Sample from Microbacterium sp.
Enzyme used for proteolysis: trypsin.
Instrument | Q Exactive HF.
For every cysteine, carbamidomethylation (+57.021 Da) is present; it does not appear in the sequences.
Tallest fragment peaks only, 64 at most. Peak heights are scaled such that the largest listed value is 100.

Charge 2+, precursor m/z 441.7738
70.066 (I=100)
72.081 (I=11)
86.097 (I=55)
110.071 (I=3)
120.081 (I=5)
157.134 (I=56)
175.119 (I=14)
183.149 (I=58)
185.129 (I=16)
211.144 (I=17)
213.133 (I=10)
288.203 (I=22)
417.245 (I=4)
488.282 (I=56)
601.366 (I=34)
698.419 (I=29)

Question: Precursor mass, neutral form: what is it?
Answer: Evaluating 2 × (m/z − 1.00728) gives 881.533 Da.

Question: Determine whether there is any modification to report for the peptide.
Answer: No, there is none to report.

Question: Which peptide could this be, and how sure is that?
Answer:
  ALPLAELR: 0.99

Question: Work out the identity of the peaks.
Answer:
- P immonium, 70.066
- L/I immonium, 86.097
- a2, 157.134
- y1, 175.119
- internal-LP-CO, 183.149
- b2, 185.129
- internal-LP, 211.144
- y2, 288.203
- y3, 417.245
- y4, 488.282
- y5, 601.366
- y6, 698.419

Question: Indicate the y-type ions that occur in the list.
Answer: y1, y2, y3, y4, y5 and y6.